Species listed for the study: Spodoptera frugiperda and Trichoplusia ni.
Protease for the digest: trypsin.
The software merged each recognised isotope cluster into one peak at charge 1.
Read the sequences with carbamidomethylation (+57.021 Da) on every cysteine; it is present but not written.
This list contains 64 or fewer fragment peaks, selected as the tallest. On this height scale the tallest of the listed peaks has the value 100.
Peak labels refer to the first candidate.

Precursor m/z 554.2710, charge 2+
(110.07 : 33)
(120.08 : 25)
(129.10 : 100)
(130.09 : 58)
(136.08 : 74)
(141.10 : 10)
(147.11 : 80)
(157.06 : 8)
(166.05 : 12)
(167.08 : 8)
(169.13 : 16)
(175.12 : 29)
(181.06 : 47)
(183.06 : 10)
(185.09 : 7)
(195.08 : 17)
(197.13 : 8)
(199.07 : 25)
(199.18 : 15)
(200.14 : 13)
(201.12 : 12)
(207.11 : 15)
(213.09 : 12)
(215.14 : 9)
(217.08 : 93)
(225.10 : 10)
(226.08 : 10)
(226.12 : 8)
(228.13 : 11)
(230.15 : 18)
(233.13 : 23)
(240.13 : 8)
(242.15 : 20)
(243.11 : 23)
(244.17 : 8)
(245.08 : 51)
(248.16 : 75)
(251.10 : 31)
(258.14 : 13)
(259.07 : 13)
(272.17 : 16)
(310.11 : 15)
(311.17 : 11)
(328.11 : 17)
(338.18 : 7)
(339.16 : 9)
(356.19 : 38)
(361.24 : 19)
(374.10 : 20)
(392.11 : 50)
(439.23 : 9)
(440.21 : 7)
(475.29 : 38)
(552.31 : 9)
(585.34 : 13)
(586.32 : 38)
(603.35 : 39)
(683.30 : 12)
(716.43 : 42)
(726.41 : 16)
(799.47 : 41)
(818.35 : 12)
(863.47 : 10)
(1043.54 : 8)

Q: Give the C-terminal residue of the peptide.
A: Lysine (K).

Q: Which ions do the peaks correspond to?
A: 147.11: y1, 248.16: y2, 361.24: y3, 475.29: y4, 603.35: y5, 716.43: y6, 863.47: y7, 245.08: b2, 392.11: b3, 129.10: y1-H2O, 130.09: y1-NH3, 230.15: y2-H2O, 585.34: y5-H2O, 586.32: y5-NH3, 799.47: y7-CH4SO, 328.11: b3-CH4SO, 374.10: b3-H2O, 683.30: b6-CH4SO, 217.08: a2, 197.13: internal IT-H2O, 200.14: internal NI-CO, 215.14: internal IT, 228.13: internal NI, 242.15: internal IQ, 243.11: internal QN, 356.19: internal IQN

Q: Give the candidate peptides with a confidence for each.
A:
1) DEM(+15.99)IQNITK, 0.99

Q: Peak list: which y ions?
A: y1, y2, y3, y4, y5, y6 and y7.

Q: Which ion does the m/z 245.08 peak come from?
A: mz=245.08; ion=b2; description=the first 2 residues (DE), charge 1+

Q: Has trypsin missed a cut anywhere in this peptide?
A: None present.